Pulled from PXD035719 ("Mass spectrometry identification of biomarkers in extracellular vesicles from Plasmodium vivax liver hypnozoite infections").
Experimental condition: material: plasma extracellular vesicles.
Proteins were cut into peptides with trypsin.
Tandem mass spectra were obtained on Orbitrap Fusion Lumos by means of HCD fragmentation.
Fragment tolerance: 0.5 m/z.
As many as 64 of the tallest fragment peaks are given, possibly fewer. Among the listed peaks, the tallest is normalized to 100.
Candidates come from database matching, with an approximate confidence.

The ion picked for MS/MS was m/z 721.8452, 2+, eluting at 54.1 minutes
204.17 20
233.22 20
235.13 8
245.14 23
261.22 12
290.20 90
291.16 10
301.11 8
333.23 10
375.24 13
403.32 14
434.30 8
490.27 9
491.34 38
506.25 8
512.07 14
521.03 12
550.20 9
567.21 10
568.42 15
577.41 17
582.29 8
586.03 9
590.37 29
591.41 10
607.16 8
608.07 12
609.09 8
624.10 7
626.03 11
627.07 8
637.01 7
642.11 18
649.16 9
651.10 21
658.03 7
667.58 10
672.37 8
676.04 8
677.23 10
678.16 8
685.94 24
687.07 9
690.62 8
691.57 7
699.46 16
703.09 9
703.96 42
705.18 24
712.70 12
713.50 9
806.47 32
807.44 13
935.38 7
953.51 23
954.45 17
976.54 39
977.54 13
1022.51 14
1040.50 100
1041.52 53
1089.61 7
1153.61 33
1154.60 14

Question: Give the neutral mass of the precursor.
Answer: Taking the proton mass 1.00728 off the m/z and then multiplying by 2 gives 1441.676 Da.

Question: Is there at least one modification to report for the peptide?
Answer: Yes, record oxidation on M6.

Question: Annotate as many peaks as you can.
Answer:
204.17  y2
290.20  b3
333.23  y3
375.24  a4
403.32  b4
434.30  y4
490.27  b5
491.34  y5
521.03  y10(2+)
577.41  y11(2+)
590.37  y6
591.41  y6+i
651.10  y12(2+)
806.47  y8
807.44  y8+i
953.51  y9
954.45  y9+i
1022.51  y10-18
1040.50  y10
1041.52  y10+i
1153.61  y11
1154.60  y11+i

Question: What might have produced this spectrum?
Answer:
* AAFLSM[Oxidation]TDVGTEGK	99%

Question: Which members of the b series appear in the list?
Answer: b3, b4 and b5.

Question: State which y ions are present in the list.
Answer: y2, y3, y4, y5, y6, y8, y9, y10, y11 and y12.

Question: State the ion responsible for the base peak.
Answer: It is y10 at m/z 1040.50: the last 10 residues (SMTDVGTEGK), charge 1+.